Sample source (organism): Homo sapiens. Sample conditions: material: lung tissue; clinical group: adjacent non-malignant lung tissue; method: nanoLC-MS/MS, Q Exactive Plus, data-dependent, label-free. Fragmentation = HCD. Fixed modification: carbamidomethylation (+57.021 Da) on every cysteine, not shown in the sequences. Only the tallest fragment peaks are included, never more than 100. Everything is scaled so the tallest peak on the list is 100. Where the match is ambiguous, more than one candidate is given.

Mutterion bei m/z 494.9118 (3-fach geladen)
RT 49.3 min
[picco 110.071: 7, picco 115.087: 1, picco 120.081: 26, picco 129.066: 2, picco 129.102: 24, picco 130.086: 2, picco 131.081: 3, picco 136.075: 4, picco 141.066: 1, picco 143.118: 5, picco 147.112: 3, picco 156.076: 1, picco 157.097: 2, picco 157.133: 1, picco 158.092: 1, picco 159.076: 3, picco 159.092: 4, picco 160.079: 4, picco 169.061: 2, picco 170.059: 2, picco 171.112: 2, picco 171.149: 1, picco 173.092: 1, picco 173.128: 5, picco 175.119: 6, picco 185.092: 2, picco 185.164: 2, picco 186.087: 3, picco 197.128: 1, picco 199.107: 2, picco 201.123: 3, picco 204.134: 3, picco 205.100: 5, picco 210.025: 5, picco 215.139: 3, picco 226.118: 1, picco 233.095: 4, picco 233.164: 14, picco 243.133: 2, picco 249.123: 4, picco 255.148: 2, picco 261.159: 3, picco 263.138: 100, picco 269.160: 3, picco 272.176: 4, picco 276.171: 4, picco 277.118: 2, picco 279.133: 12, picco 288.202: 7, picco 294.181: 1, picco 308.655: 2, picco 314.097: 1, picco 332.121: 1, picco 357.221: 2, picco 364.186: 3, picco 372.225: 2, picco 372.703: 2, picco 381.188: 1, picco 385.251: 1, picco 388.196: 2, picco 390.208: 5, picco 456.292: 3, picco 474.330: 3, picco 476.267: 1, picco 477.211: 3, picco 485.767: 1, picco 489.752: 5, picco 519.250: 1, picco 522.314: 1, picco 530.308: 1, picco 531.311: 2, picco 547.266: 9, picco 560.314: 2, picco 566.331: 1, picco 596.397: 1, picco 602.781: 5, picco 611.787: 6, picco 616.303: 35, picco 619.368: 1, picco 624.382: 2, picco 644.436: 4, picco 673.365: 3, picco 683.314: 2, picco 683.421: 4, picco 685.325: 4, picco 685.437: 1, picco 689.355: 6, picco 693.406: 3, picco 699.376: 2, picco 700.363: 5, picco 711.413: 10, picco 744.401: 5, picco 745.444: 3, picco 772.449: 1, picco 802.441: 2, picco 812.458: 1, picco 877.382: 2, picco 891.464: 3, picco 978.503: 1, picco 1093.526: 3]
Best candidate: IFEN(deam)SFKPEAGSR
Match confidence: 0.99
PTMs: deamidation on N4
Theoretical neutral mass: 1481.7151 Da
Share of listed intensity explained: 29%
Bond coverage: 10 of 12
From protein: Collagen alpha-1(XIV) chain (COL14A1, Q05707)
Position in protein: 244-256
Species: Homo sapiens
Measured neutral mass: 1481.714 Da
Fragment matches:
120.081  Imm-F
158.092  y1-NH3
175.119  y1
233.164  a2
261.159  b2
308.655  y6^2
364.186  y7-NH3^2
372.703  y7^2
390.208  b3
489.752  y9^2
519.250  y5
547.266  b9^2
602.781  b11-NH3^2
611.787  y11^2
616.303  y6
685.325  y12^2
744.401  y7
891.464  y8
978.503  y9
1093.526  b9